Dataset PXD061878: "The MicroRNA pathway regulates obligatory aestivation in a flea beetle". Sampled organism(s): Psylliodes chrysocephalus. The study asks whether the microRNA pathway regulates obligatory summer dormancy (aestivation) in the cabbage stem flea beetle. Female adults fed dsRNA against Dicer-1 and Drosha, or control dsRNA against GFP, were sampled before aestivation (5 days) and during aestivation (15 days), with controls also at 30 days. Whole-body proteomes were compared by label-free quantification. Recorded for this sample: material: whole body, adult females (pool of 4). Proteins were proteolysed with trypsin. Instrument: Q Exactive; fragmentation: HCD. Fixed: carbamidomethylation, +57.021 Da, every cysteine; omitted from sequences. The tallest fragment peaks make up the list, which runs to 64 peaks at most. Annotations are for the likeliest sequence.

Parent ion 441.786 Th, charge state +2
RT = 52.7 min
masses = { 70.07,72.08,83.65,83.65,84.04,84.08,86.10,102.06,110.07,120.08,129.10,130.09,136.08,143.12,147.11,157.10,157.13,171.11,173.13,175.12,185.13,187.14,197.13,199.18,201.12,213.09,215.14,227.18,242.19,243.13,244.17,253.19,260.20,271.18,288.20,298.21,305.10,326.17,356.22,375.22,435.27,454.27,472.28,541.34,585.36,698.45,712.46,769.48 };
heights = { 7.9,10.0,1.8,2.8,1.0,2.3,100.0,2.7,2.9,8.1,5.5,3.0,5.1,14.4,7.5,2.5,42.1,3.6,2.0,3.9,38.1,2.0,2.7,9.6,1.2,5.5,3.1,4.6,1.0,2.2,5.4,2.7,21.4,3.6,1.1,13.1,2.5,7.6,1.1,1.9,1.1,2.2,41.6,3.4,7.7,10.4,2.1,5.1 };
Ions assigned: immonium L/I at 86.10 | a2 at 157.13 | y4 at 472.28 | b2 at 185.13 | y2 at 260.20 | b3 at 298.21 | y6 at 698.45 | internal-LI-CO at 199.18 | immonium P at 70.07 | y5 at 585.36 | internal-IPD at 326.17 | y1 at 147.11 | internal-PD at 213.09 | y1-H2O at 129.10 | y7 at 769.48 | internal-LI at 227.18 | y1-NH3 at 130.09 | immonium K-NH3 at 84.08 | y4-H2O at 454.27 | y3 at 375.22 | y2-H2O at 242.19
Call: LALIPDLK [firm]
Explained intensity: 78% | Bond coverage: 7 of 7 | Precursor neutral mass: 881.557 Da | Order not shown by the fragments: none